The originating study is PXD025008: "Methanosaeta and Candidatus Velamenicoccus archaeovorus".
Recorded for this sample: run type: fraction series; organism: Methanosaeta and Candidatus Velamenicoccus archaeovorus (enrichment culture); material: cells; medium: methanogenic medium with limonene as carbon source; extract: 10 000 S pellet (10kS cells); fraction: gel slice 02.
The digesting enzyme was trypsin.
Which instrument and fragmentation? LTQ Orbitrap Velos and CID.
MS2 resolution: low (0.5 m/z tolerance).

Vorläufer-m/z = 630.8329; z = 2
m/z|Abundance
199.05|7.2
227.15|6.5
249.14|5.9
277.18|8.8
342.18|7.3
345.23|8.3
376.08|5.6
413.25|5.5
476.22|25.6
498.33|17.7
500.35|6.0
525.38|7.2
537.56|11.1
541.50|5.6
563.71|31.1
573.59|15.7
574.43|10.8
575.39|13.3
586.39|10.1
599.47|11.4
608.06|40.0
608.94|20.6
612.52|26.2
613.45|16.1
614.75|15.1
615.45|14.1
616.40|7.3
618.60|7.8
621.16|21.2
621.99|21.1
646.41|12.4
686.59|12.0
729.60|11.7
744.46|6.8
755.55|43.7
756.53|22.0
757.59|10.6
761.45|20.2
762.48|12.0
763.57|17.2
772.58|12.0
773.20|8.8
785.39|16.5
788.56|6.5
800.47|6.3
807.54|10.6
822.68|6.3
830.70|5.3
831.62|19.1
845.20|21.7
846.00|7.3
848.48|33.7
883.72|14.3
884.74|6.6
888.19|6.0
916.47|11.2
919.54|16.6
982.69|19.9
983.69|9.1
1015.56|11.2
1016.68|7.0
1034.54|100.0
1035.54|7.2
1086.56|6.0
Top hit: IIDASDAVMVAR
Probability correct: 0.99
Molecular formula: C53H93N15O18S | Theoretical neutral mass: 1259.6544 Da | Precursor error: -2.5 ppm | Explained intensity: 37% | Neutral mass: 1259.651 Da
Peak labels: y3 at 345.23, y4 at 476.22, y5 at 575.39, y6 at 646.41, y7 at 761.45, y8 at 848.48, y9 at 919.54, y10 at 1034.54, b2 at 227.15, b3 at 342.18, b4 at 413.25, b5 at 500.35, b6 at 615.45, b8 at 785.39, b9 at 916.47, b10 at 1015.56, b11 at 1086.56, y7-NH3 at 744.46, b6 13C at 616.40, y7 13C at 762.48, b10 13C at 1016.68, y10 13C at 1035.54